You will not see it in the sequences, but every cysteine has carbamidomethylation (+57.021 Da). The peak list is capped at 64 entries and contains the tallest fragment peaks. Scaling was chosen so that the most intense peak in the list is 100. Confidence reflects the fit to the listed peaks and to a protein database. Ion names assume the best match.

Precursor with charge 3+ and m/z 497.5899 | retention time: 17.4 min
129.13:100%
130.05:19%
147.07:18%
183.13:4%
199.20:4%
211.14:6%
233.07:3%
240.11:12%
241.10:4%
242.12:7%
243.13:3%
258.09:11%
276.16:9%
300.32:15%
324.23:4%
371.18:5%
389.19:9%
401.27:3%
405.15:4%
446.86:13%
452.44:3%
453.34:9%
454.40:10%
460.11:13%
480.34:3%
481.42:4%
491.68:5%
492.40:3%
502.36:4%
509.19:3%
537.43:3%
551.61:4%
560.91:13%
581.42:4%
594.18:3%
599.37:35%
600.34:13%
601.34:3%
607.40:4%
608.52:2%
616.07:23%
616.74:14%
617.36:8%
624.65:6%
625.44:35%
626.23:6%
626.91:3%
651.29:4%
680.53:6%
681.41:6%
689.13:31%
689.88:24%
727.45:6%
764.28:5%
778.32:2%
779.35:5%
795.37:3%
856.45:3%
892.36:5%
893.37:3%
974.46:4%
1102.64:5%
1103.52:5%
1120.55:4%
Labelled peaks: y1-H2O at 129.13, b10(2+) at 616.07, y1 at 147.07, y9(2+) at 560.91, b2-H2O at 240.11, b2 at 258.09, y3 at 389.19, y10(2+) at 617.36, b4 at 502.36, y9 at 1120.55
Leading candidate: QEIMTLKEEQNK
Estimated probability: 0.99
PTMs: none | Matched intensity: 33% | Backbone bonds with an ion: 6 of 11 | Protein match: Centromere protein F (CENPF, P49454) | Protein positions: 1130-1141 | Measured neutral mass: 1489.748 Da | Residues the ladder does not order: Q1-E2, T5-E9

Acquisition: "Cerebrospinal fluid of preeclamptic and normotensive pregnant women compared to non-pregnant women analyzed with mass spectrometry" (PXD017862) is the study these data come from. The sample material stems from Homo sapiens. The study asks whether pregnancy-related proteins in cerebrospinal fluid are associated with preeclampsia. CSF collected at spinal anesthesia from preeclamptic women, normotensive pregnant women and non-pregnant women was compared by label-free proteomics. Recorded for this sample: material: cerebrospinal fluid. Proteolysis: trypsin. Instrument for these spectra: Orbitrap Fusion Lumos. The fragment scans are low resolution (about ±0.5 m/z).